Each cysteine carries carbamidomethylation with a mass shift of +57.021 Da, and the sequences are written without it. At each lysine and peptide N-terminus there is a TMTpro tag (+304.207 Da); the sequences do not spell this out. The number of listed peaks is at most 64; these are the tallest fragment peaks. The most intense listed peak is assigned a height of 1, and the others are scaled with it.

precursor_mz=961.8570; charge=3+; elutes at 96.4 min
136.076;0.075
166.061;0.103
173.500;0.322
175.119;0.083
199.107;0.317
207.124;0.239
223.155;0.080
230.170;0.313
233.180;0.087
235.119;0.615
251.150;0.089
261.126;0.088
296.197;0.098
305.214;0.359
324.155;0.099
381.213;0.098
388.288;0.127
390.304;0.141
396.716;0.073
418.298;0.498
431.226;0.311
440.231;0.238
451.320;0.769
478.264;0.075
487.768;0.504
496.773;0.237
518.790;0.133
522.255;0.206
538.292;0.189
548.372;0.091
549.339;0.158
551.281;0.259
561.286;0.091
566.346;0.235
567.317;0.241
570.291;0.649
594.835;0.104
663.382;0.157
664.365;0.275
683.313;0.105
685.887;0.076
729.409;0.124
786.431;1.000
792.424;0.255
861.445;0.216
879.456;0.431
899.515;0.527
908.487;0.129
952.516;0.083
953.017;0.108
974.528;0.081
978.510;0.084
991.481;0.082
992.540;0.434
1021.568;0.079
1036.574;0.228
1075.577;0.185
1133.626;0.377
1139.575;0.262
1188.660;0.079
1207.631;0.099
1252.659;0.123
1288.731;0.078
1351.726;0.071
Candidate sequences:
- LMNESLM[Oxidation]LVTALNPHIGYDK - 99%
Molecular formula: C116[13C]14H213N27[15N]4O37S2 | Calculated monoisotopic mass: 2882.5531 Da | Error: -1.4 ppm | Share of listed intensity explained: 59% | Backbone bonds with an ion: 16 of 19 | Observed mass: 2882.549 Da | Residues whose order the peaks leave open: T10-N13
Identified fragments: Imm-Y (136.076), internal PH-CO (207.124), internal HI-CO (223.155), internal PH (235.119), internal HI (251.150), internal LM[Oxidation] (261.126), intact tag (305.214), a1 (390.304), b1 (418.298), y1 (451.320), y6^2 (518.790), b2 (549.339), y2 (566.346), y7^2 (567.317), b3 (663.382), internal PHIGYD (683.313), y3 (729.409), y4 (786.431), b4 (792.424), b5-H2O (861.445), b5 (879.456), y5 (899.515), b6-H2O (974.528), b6 (992.540), y6 (1036.574), b7-CH4SO (1075.577), y7 (1133.626), b7 (1139.575), b8-CH4SO (1188.660), b8 (1252.659), b9 (1351.726)

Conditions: Sampled organism(s): Rattus norvegicus. Conditions of this sample: material: whole brain. The peptides result from digestion with trypsin. The spectra come from Orbitrap Fusion, and fragmentation was by HCD.